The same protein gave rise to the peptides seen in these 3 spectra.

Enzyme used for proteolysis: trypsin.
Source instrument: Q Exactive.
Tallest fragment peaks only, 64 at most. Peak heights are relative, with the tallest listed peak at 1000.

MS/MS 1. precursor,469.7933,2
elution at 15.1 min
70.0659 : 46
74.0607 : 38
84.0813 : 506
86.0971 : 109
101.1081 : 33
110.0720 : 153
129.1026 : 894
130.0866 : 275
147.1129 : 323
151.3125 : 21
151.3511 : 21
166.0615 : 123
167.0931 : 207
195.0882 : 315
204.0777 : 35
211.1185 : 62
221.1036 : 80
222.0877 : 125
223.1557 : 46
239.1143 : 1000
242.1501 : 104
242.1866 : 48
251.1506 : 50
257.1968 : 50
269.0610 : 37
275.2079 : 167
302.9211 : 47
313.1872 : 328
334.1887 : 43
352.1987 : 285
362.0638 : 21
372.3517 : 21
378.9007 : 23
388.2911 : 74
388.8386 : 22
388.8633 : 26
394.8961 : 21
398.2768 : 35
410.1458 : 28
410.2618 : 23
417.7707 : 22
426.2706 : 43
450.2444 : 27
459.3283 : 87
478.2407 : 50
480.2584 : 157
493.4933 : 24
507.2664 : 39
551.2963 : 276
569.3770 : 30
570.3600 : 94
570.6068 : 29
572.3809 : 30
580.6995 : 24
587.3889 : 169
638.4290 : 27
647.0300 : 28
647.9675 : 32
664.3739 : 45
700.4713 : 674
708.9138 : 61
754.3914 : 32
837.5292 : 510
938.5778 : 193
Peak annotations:
147.1129	y1 +K
275.2079	y2 +K
388.2911	y3 +L
459.3283	y4 +A
587.3889	y5 +Q
700.4713	y6 +I
837.5292	y7 +H
239.1143	b2 +TH
352.1987	b3 +I
480.2584	b4 +Q
551.2963	b5 +A
664.3739	b6 +L
129.1026	y1-H2O
130.0866	y1-NH3
257.1968	y2-H2O
570.3600	y5-NH3
221.1036	b2-H2O
334.1887	b3-H2O
74.0607	a1
211.1185	a2
938.5778	p
223.1557	internal HI-CO
242.1501	internal IQ
242.1866	internal LK
251.1506	internal HI
313.1872	internal IQA
426.2706	internal IQAL
450.2444	internal HIQA
84.0813	imm. K-NH3
86.0971	imm. L/I
101.1081	imm. K
110.0720	imm. H
Suggested sequence: THIQALKK, near certain

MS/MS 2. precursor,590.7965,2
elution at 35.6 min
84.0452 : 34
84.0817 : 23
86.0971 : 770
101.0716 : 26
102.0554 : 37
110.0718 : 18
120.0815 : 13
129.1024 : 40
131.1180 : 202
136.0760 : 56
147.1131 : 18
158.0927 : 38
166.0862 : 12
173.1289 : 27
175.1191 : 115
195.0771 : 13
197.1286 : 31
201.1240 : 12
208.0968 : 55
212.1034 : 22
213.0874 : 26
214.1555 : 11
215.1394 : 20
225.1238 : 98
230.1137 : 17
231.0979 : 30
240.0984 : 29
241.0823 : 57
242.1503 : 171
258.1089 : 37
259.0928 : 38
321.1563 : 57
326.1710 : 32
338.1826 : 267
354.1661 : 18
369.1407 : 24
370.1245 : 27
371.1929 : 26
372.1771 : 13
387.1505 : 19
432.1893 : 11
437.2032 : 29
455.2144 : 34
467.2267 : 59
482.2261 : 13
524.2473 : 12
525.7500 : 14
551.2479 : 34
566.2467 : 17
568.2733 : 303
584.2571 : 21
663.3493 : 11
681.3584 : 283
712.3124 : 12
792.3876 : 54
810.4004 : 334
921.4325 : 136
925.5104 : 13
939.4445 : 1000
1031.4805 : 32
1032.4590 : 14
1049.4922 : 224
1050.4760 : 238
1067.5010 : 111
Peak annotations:
175.1191	y1 +R
338.1826	y2 +Y
467.2267	y3 +E
568.2733	y4 +T
681.3584	y5 +I
810.4004	y6 +E
939.4445	y7 +E
1067.5010	y8 +Q
242.1503	b2 +IQ
371.1929	b3 +E
158.0927	y1-NH3
321.1563	y2-NH3
551.2479	y4-NH3
663.3493	y5-H2O
792.3876	y6-H2O
921.4325	y7-H2O
1049.4922	y8-H2O
1050.4760	y8-NH3
225.1238	b2-NH3
354.1661	b3-NH3
482.2261	b4-H2O
214.1555	a2
197.1286	internal IT-H2O
213.0874	internal TE-H2O
215.1394	internal IT
230.1137	internal QE-CO
231.0979	internal TE
240.0984	internal QE-H2O
241.0823	internal EE-H2O
258.1089	internal QE
259.0928	internal EE
369.1407	internal QEE-H2O
372.1771	internal EEI
387.1505	internal QEE
84.0452	imm. E-H2O
86.0971	imm. L/I
101.0716	imm. Q
102.0554	imm. E
136.0760	imm. Y
Suggested sequence: IQEEITEYR, near certain

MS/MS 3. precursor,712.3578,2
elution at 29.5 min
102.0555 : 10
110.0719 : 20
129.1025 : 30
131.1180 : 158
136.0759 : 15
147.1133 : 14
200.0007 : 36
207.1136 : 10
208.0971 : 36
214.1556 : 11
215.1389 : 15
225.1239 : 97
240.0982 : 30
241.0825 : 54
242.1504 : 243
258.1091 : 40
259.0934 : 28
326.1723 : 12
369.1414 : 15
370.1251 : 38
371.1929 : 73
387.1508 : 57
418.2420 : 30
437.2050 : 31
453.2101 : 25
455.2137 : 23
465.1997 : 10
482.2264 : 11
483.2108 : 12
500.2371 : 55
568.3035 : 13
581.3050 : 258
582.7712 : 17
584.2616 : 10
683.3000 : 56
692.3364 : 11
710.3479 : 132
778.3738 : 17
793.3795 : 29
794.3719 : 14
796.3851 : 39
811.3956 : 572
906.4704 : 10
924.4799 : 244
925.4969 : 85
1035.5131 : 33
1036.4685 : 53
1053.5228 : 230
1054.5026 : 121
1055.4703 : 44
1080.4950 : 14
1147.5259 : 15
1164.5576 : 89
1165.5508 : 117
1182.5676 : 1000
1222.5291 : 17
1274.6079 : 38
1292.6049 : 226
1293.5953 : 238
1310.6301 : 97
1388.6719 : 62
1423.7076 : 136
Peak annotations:
147.1133	y1 +K
418.2420	y3 +RD
581.3050	y4 +Y
710.3479	y5 +E
811.3956	y6 +T
924.4799	y7 +I
1053.5228	y8 +E
1182.5676	y9 +E
1310.6301	y10 +Q
242.1504	b2 +IQ
371.1929	b3 +E
500.2371	b4 +E
129.1025	y1-H2O
692.3364	y5-H2O
793.3795	y6-H2O
794.3719	y6-NH3
906.4704	y7-H2O
1035.5131	y8-H2O
1164.5576	y9-H2O
1292.6049	y10-H2O
1293.5953	y10-NH3
225.1239	b2-NH3
482.2264	b4-H2O
483.2108	b4-NH3
214.1556	a2
1423.7076	p
215.1389	internal IT
240.0982	internal QE-H2O
241.0825	internal EE-H2O
258.1091	internal QE
259.0934	internal EE
369.1414	internal QEE-H2O
387.1508	internal QEE
102.0555	imm. E
136.0759	imm. Y
1165.5508	y9-H2O M+1
Suggested sequence: IQEEITEYRDK, near certain

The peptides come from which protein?
ATPase (FUT82_06425, A0A0B7GVU4, Treponema phagedenis).

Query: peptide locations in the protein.
IQEEITEYR (36-44), IQEEITEYRDK (36-46), THIQALKK (145-152).

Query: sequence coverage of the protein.
9% of the sequence (19 out of 208 residues).